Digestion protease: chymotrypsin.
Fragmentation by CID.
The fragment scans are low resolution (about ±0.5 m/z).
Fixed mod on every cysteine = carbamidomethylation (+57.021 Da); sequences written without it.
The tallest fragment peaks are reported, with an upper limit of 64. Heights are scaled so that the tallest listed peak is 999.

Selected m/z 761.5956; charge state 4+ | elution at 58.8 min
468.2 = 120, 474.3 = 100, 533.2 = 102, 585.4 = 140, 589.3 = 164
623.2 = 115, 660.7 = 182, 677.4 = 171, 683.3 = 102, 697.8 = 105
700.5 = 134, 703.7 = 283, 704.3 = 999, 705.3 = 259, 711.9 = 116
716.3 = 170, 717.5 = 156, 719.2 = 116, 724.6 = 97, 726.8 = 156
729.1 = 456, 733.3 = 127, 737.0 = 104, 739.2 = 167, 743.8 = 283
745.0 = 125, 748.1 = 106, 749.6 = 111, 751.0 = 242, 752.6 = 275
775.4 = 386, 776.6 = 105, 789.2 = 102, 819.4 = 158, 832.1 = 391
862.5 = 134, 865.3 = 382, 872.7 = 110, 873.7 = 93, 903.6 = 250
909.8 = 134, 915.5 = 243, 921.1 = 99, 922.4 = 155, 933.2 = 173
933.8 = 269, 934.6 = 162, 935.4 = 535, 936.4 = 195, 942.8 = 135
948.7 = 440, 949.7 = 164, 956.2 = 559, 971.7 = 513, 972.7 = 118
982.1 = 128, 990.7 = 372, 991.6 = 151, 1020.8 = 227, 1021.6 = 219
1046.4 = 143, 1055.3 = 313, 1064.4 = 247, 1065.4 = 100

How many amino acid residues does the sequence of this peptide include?
Residues: 26.

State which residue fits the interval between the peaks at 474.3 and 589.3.
The spacing comes out at 115.0. That corresponds to aspartate (D), residue mass 115.0.

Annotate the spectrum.
y4	474.3
y5	589.3
y6	704.3
y7	775.4
y8	935.4
y9	1064.4
y24+++	948.7
b17++	990.7
b18++	1055.3
b25+++	971.7
y6 13C	705.3
y7 13C	776.6
y8 13C	936.4
y9 13C	1065.4

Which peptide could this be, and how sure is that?
VTDLTKVHTECCHGDLLECADDRADL - very high, 99%